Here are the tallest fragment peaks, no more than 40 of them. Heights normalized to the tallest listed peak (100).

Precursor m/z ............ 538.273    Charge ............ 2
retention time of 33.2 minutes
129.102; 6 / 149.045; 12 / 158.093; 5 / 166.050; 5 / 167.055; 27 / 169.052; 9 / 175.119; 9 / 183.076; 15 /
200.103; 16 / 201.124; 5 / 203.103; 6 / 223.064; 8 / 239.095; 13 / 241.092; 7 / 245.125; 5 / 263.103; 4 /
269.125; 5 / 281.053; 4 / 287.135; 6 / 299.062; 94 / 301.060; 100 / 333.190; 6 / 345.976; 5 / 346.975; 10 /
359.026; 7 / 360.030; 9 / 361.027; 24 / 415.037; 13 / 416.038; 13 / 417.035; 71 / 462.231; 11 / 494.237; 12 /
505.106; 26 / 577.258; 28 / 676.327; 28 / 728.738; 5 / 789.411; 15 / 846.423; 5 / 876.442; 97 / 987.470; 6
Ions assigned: 876.44 y8; 676.33 y6; 577.26 y5; 200.10 b2; 183.08 b2-NH3; 789.41 y7; 494.24 y9-NH3++; 462.23 y4; 175.12 y1; 287.14 b3; 987.47 y9-NH3; 333.19 y3; 158.09 y1-NH3; 269.13 b3-H2O; 245.13 y2-NH3
Rank 1: AQSLVDEASR (0.99)
Modified residues: none; Calculated monoisotopic mass: 1074.5306 Da; Cleavages seen: 7 of 9; From protein: Penicillin-binding protein 2a (pbp2a, Q8DNB6); Position in protein: 699-708; Species: Streptococcus pneumoniae; Observed mass: 1074.531 Da

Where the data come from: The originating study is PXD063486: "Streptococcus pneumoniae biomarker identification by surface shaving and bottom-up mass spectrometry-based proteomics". Source organism: Streptococcus pneumoniae. Sample details: strain: CCUG 17113; material: intact cells (surface-shaved peptides); medium: Columbia agar with 5% horse blood; time: 18 h (stationary phase); extract: trypsin surface shaving; method: Orbitrap Fusion Lumos, DDA. The peptides come from proteins digested with trypsin.